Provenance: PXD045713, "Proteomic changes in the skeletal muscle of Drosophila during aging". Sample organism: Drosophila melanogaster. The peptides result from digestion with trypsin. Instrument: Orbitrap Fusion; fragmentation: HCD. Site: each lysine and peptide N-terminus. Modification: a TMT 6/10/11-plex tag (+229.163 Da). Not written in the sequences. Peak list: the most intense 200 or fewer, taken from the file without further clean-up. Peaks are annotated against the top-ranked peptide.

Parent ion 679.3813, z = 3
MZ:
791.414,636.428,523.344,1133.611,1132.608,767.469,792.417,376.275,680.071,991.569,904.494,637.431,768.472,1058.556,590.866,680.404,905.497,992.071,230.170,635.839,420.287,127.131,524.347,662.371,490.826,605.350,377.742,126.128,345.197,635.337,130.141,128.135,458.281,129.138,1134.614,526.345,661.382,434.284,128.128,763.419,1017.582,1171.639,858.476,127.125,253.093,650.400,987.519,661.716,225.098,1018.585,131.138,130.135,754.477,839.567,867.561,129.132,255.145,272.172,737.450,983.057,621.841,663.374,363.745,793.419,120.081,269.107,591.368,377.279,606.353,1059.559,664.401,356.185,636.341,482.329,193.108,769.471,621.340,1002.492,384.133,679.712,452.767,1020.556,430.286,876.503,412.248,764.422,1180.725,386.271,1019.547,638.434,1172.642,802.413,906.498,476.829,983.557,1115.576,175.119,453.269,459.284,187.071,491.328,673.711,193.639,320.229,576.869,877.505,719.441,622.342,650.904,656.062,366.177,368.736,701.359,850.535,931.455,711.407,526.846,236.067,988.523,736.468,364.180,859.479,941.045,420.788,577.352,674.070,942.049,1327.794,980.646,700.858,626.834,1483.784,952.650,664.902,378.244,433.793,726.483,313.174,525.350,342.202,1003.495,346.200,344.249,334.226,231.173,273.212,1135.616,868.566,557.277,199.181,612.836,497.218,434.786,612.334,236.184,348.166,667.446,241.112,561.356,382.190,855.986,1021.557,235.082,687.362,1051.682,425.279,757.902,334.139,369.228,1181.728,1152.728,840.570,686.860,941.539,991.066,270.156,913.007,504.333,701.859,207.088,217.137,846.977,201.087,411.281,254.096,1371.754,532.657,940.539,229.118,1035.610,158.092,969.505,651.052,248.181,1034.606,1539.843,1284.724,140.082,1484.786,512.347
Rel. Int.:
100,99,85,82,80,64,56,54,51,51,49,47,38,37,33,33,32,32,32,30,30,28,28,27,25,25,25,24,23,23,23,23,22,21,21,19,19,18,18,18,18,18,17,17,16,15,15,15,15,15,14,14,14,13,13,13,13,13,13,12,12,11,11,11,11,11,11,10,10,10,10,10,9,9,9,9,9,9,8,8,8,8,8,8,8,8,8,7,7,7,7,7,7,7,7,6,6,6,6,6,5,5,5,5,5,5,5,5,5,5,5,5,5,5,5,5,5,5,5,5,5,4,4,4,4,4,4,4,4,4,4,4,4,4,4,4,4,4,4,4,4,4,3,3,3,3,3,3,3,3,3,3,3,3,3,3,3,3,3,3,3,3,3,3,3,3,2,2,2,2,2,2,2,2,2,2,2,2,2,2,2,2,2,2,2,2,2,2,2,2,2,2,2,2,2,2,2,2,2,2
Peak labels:
mz,ion
376.275,y1 +K
523.344,y2 +F
636.428,y3 +L
767.469,y4 +M
452.767,y5^2 +H
1019.547,y6 +D
345.197,b1 +D
458.281,b2 +L
605.350,b3 +F
662.371,b4 +G
791.414,b5 +E
904.494,b6 +L
1017.582,b7 +L
1132.608,b8 +D
635.337,b9^2 +H
700.858,b10^2 +M
430.286,a2
577.352,a3
763.419,a5
876.503,a6
673.711,p-NH3^3
187.071,int. GE
225.098,int. DH-CO
229.118,int. LD
241.112,int. HM-CO
253.093,int. DH
269.107,int. HM
334.139,int. FGE
342.202,int. LLD
366.177,int. LDH
382.190,int. HML
384.133,int. DHM
497.218,int. LDHM
120.081,imm. F
230.170,whole tag
126.128,tag reporter
127.125,tag reporter
127.131,tag reporter
128.128,tag reporter
128.135,tag reporter
129.132,tag reporter
129.138,tag reporter
130.135,tag reporter
130.141,tag reporter
131.138,tag reporter
231.173,whole tag 13C
254.096,int. DH 13C
346.200,b1 13C
377.279,y1 13C
453.269,y5^2 13C
459.284,b2 13C
524.347,y2 13C
525.350,y2 13C2
606.353,b3 13C
635.839,b9^2 13C
636.341,b9^2 13C2
637.431,y3 13C
638.434,y3 13C2
663.374,b4 13C
701.359,b10^2 13C
701.859,b10^2 13C2
764.422,a5 13C
768.472,y4 13C
769.471,y4 13C2
792.417,b5 13C
793.419,b5 13C2
877.505,a6 13C
905.497,b6 13C
906.498,b6 13C2
1018.585,b7 13C
1020.556,y6 13C
1021.557,y6 13C2
1133.611,b8 13C
1134.614,b8 13C2
1135.616,b8 13C3
Interpretation: DLFGELLDHMLFK (confidence 99%)
Theoretical neutral mass: 2035.1218 Da
Error: +0.1 ppm
Intensity explained: 61%
Bonds covered: 12 of 12
From protein: SD06570p (CG14523, A8WHM2)
Location: 360-372
Observed mass: 2035.122 Da